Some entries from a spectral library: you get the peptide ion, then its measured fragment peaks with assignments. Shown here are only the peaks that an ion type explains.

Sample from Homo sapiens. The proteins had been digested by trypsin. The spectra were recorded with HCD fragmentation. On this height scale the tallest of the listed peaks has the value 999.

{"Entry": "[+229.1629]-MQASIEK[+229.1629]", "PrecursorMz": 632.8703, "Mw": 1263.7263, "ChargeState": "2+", "mz_array": [230.170, 333.216, 361.211, 376.276, 461.275, 489.269, 505.319, 532.312, 560.306, 619.342, 647.339, 705.434], "intensity_array": [999, 165, 158, 150, 42, 190, 96, 59, 98, 66, 141, 70], "ion": ["whole tag", "a1+", "b1+", "y1+", "a2+", "b2+", "y2+", "a3+", "b3+", "a4+", "b4+", "y4+"]}
How sure: 0.99

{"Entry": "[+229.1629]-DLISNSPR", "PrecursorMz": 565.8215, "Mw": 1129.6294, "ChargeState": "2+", "mz_array": [112.087, 158.092, 175.119, 202.082, 230.170, 255.145, 272.172, 342.178, 345.197, 430.286, 458.281, 556.817, 560.279, 571.365, 640.387, 658.397, 673.363, 744.446, 772.440, 786.447, 831.477, 841.463, 859.472], "intensity_array": [202, 241, 482, 200, 705, 995, 334, 173, 814, 219, 716, 191, 234, 689, 201, 455, 205, 177, 654, 999, 229, 141, 343], "ion": ["R-NH3 immonium", "y1-NH3+", "y1+", "int(SN)", "whole tag", "y2-NH3+", "y2+", "y3-NH3+", "b1+", "a2+", "b2+", "p-H2O++", "y5+", "b3+", "b4-H2O+", "b4+", "y6+", "a5+", "b5+", "y7+", "a6+", "b6-H2O+", "b6+"]}
How sure: 0.99

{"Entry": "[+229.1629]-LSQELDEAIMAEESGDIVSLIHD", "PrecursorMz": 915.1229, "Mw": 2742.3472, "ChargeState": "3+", "mz_array": [110.071, 173.092, 173.129, 201.087, 201.124, 203.086, 217.082, 229.118, 230.171, 245.077, 245.131, 251.151, 253.093, 259.092, 260.089, 271.104, 332.127, 343.255, 358.161, 384.189, 430.286, 558.346, 584.306, 687.388, 800.471, 1044.541, 1115.579, 1228.673], "intensity_array": [521, 151, 118, 284, 123, 133, 112, 193, 378, 518, 104, 114, 110, 108, 141, 972, 148, 117, 110, 260, 120, 203, 235, 707, 569, 582, 999, 337], "ion": ["H immonium", "int(EA-CO)", "int(SL-CO)", "int(EA)", "int(SL)", "int(MA)", "int(ES)", "int(LD)", "whole tag", "int(DE)", "int(IM)", "int(IH)", "y2-H2O+", "int(EE)", "int(SGD)", "y2+", "int(MAE)", "b1+", "int(ELD)", "y3+", "b2+", "b3+", "y5+", "b4+", "b5+", "b7+", "b8+", "b9+"]}
How sure: 0.99